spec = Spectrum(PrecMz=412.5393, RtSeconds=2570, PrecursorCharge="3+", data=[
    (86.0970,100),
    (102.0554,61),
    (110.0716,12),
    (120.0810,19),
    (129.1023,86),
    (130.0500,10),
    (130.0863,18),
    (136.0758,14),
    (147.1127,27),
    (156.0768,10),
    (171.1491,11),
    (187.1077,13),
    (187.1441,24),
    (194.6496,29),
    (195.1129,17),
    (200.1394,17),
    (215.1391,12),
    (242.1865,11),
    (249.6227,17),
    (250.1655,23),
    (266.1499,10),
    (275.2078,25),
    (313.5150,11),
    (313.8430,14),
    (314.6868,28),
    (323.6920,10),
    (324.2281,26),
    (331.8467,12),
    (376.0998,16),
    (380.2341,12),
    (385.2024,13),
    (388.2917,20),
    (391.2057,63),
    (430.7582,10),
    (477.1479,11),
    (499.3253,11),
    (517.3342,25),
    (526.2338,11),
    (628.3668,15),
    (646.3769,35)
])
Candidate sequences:
* M(ox)C(nem)TIEELKK, 99%
Formula: C52H90N12O18S2
Mass error: +1.9 ppm
Explained intensity: 75%
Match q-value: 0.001
Order taken from the database: M1-C2
What each peak is:
* 86.0970 = L/I immonium
* 102.0554 = E immonium
* 129.1023 = y1-H2O
* 130.0863 = y1-NH3
* 147.1127 = y1
* 187.1441 = internal TI-CO
* 194.6496 = y3^2+
* 215.1391 = internal TI
* 242.1865 = internal LK
* 250.1655 = y4-H2O^2+
* 275.2078 = y2
* 314.6868 = y5-H2O^2+
* 323.6920 = y5^2+
* 376.0998 = b2
* 380.2341 = y6^2+
* 388.2917 = y3
* 391.2057 = p-CH4SO^3+
* 430.7582 = y7^2+
* 477.1479 = b3
* 499.3253 = y4-H2O
* 517.3342 = y4
* 526.2338 = b4-CH4SO
* 628.3668 = y5-H2O
* 646.3769 = y5

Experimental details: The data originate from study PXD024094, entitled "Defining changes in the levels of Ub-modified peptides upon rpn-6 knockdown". Sample source (organism): Caenorhabditis elegans. Sample conditions: material: whole worms; genotype: wild type; time: day 5 of adulthood; extract: diGly (K-ε-GG) peptide enrichment; treatment: vector RNAi (control). The protein sample was treated with trypsin for digestion. Mass spectrometer Q Exactive HF, fragmentation HCD.